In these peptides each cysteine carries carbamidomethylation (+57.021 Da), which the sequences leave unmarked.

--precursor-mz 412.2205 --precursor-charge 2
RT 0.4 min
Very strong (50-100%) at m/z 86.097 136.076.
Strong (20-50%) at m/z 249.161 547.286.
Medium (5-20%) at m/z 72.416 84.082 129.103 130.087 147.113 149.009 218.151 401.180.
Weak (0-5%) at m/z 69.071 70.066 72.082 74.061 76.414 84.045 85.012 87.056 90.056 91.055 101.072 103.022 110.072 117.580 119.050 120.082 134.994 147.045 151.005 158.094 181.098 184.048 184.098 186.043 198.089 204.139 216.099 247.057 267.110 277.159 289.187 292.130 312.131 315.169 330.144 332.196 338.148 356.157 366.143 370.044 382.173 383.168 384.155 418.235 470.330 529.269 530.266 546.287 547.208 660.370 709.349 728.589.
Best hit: YIGGTNAK
Match confidence: more likely than not
Also possible: YLGGTNAK - less likely
I/L variants: identical fragment masses.
Observed mass: 822.426 Da
Fragment matches for the first candidate: y1 = 147.113; y2 = 218.151; y3 = 332.196; y6 = 547.286; y7 = 660.370; b2 = 277.159; y1-H2O = 129.103; y1-NH3 = 130.087; y3-NH3 = 315.169; a2 = 249.161; int TN-H2O = 198.089; int TN = 216.099; int GGTN = 330.144; imm(T) = 74.061; imm(K-NH3) = 84.082; imm(L/I) = 86.097; imm(N) = 87.056; imm(Y) = 136.076

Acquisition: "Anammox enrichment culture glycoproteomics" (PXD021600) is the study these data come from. Organisms in this study: Candidatus Kuenenia stuttgartensis and Candidatus Brocadia sapporoensis. Digestion: trypsin. The instrument in this experiment was Q Exactive; ions were fragmented by HCD.